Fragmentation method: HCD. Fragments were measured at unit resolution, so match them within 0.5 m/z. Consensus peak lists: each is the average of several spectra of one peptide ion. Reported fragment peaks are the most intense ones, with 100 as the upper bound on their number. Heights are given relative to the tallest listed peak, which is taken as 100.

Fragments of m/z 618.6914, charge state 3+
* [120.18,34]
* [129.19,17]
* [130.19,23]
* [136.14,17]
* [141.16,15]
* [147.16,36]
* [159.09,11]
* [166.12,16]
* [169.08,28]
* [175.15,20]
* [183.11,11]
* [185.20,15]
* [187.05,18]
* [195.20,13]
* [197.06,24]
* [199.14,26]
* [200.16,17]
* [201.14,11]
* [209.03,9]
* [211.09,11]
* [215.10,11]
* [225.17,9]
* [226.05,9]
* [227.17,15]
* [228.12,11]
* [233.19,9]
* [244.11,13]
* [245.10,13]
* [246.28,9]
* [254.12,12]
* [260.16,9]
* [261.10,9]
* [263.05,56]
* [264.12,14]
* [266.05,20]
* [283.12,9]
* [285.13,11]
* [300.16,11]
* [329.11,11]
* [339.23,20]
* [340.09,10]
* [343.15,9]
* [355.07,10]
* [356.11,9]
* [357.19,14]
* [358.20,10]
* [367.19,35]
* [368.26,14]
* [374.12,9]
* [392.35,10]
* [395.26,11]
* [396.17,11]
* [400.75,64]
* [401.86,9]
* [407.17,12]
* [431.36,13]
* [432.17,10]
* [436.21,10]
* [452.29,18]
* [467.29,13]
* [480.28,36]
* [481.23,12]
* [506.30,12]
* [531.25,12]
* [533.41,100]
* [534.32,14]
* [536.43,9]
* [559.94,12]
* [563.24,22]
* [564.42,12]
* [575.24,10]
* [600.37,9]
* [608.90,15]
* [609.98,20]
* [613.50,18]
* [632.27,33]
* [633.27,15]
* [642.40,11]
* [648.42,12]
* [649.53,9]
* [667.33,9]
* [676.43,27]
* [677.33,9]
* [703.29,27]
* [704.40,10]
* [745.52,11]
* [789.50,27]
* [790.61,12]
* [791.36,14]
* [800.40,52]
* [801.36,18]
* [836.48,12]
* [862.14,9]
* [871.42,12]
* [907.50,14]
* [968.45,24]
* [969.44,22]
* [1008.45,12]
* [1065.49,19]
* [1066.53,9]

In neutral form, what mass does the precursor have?
1853.052 Da, found by subtracting 1.00728 from the m/z and multiplying the difference by 3.

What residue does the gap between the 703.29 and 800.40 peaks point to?
Observed 97.11, residue mass 97.05, matched to proline (P).

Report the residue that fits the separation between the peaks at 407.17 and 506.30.
Observed difference: 99.13. Matching residue: valine (V). Residue mass: 99.07.

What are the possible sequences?
PVIPVGLLPPAPAGGNTQR
Probability: 0.99
Next best: none close

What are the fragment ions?
* 169.08 = a2
* 175.15 = y1
* 197.06 = b2
* 285.13 = y2-H2O
* 400.75 = y8++
* 407.17 = b4
* 436.21 = y9++
* 506.30 = b5
* 533.41 = y11++
* 563.24 = b6
* 575.24 = y5
* 632.27 = y6
* 633.27 = y6 13C
* 676.43 = b7
* 677.33 = b7 13C
* 703.29 = y7
* 704.40 = y7 13C
* 789.50 = b8
* 790.61 = b8 13C
* 800.40 = y8
* 801.36 = y8 13C
* 871.42 = y9
* 968.45 = y10
* 1065.49 = y11
* 1066.53 = y11 13C